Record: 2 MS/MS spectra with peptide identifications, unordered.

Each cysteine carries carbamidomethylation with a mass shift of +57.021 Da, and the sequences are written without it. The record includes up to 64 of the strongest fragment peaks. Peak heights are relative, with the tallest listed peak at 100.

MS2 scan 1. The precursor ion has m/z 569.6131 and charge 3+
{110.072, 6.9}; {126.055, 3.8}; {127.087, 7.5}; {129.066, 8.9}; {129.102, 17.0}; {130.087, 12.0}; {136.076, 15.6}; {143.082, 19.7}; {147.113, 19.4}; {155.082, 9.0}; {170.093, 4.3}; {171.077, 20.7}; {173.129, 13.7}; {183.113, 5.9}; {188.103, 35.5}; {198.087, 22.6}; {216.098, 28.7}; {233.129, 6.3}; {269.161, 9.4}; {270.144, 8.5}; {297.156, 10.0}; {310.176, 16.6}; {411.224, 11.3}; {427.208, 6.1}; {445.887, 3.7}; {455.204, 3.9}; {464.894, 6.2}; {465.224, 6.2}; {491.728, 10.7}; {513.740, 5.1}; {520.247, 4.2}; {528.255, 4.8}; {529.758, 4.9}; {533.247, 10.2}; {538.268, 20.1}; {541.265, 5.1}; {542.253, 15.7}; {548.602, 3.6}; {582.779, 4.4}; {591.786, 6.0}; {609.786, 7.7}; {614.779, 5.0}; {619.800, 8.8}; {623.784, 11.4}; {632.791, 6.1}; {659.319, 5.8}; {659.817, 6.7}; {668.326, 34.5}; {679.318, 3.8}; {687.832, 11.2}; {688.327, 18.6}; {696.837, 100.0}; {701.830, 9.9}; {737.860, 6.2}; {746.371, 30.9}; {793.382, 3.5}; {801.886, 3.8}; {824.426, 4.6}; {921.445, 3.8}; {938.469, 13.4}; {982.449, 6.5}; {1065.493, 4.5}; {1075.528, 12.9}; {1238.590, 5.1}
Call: NTVGPYHNRQETYK, high
Modified residues: none; Matched intensity: 69%
Assigned peaks: 147.113: y(1), 310.176: y(2), 411.224: y(3), 668.326: y(5), 824.426: y(6), 938.469: y(7), 1075.528: y(8), 538.268: y(8)²⁺, 1238.590: y(9), 619.800: y(9)²⁺, 696.837: y(11)²⁺, 464.894: y(11)³⁺, 746.371: y(12)²⁺, 216.098: b(2), 129.102: y(1)-H2O, 130.087: y(1)-NH3, 921.445: y(7)-NH3, 529.758: y(8)-NH3²⁺, 659.319: y(10)-H2O²⁺, 659.817: y(10)-NH3²⁺, 687.832: y(11)-H2O²⁺, 688.327: y(11)-NH3²⁺, 737.860: y(12)-NH3²⁺, 198.087: b(2)-H2O, 297.156: b(3)-H2O, 188.103: a(2), 127.087: internal GP-CO, 155.082: internal GP, 455.204: internal GPYH, 528.255: internal NRQE, 110.072: imm(H), 136.076: imm(Y), 465.224: y(11)³⁺ 13C

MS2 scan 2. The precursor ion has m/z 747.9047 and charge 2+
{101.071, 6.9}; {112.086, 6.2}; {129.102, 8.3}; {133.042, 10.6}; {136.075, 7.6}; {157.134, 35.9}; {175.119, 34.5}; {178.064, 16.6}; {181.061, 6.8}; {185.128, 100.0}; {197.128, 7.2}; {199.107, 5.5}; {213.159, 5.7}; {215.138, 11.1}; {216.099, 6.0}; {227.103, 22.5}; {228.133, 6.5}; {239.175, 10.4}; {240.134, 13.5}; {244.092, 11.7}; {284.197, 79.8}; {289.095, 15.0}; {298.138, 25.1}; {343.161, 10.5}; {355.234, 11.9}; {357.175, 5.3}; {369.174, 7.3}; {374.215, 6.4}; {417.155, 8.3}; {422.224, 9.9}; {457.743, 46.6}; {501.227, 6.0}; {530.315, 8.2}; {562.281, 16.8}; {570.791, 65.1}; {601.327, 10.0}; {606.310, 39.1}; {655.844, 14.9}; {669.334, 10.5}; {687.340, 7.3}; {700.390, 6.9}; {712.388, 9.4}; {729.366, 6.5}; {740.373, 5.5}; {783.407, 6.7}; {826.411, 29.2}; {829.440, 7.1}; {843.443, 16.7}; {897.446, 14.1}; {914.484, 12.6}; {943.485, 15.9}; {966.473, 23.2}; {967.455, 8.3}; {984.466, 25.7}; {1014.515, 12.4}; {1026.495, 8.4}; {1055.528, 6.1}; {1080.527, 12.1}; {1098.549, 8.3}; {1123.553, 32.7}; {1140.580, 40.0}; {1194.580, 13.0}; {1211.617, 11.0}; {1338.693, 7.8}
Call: ALVAPEAPSEQARR, high
Modified residues: none; Matched intensity: 69%
Assigned peaks: 175.119: y(1), 530.315: y(4), 843.443: y(7), 422.224: y(7)²⁺, 914.484: y(8), 457.743: y(8)²⁺, 1140.580: y(10), 570.791: y(10)²⁺, 1211.617: y(11), 606.310: y(11)²⁺, 655.844: y(12)²⁺, 712.388: y(13)²⁺, 185.128: b(2), 284.197: b(3), 355.234: b(4), 729.366: y(6)-NH3, 826.411: y(7)-NH3, 897.446: y(8)-NH3, 1026.495: y(9)-NH3, 1123.553: y(10)-NH3, 562.281: y(10)-NH3²⁺, 1194.580: y(11)-NH3, 157.134: a(2), 199.107: internal PE-CO, 213.159: internal LV, 227.103: internal PE, 298.138: internal APE, 369.174: internal APEA, 669.334: internal PSEQAR, 101.071: imm(Q), 112.086: imm(R-NH3)

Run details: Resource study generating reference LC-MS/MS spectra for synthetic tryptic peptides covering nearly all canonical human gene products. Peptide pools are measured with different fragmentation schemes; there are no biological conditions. Conditions of this sample: run type: standard. Ions fragmented via HCD. Material: synthetic peptides.